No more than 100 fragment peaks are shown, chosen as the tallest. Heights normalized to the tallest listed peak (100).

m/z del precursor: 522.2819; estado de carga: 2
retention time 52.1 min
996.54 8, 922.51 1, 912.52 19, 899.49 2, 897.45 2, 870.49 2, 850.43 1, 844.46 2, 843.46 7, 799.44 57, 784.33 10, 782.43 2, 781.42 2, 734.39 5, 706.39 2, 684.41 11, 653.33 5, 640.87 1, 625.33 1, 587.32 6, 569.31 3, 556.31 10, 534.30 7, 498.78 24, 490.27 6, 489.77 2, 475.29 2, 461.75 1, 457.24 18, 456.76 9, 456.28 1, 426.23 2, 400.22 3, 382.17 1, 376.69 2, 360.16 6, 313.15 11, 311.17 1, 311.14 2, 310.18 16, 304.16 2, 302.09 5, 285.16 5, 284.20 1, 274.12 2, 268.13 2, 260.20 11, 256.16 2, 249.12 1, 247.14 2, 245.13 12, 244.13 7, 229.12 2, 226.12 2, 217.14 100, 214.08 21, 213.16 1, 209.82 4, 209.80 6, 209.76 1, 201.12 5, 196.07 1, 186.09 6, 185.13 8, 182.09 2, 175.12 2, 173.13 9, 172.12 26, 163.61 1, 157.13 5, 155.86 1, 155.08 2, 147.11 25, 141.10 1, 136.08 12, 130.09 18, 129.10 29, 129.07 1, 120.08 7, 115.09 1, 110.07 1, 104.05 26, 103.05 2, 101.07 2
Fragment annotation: y1+ (147.11), y2+ (310.18), y3+ (457.24), y4+ (556.31), y5+ (684.41), y6+ (799.44), y6++ (400.22), y7+ (912.52), y7++ (456.76), b2+ (245.13), b3+ (360.16), b5+ (587.32), b6+ (734.39), b7+ (897.45), y1-H2O+ (129.10), y1-NH3+ (130.09), y6-H2O+ (781.42), b5-H2O+ (569.31), b5-H2O++ (285.16), a2+ (217.14), a6+ (706.39), int. ID-CO (201.12), int. ID (229.12), int. DK (244.13), int. VF (247.14), int. IDKV (456.28), int. DKVF (490.27), Imm-M (104.05), Imm-F (120.08), Imm-Y (136.08)
Ranking:
#1 MIDKVFYK (confident)
Modified residues: none; Precursor mass error: -2.8 ppm; Intensity explained: 65%; Protein match: Cyclopropane-fatty-acyl-phospholipid synthase (BSQ49_10060, A0A3Q8CKS4); Protein positions: 1-8; Residues whose order the peaks leave open: none

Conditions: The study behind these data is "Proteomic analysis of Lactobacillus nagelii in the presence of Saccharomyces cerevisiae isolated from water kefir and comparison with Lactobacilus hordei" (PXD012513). Sample details: organism: Liquorilactobacillus hordei; strain: TMW 1.1822; material: whole culture cells; treatment: none (single culture); time: 10 hour; medium: water kefir medium. Protease used: trypsin. The spectra come from Q Exactive HF, and fragmentation was by HCD.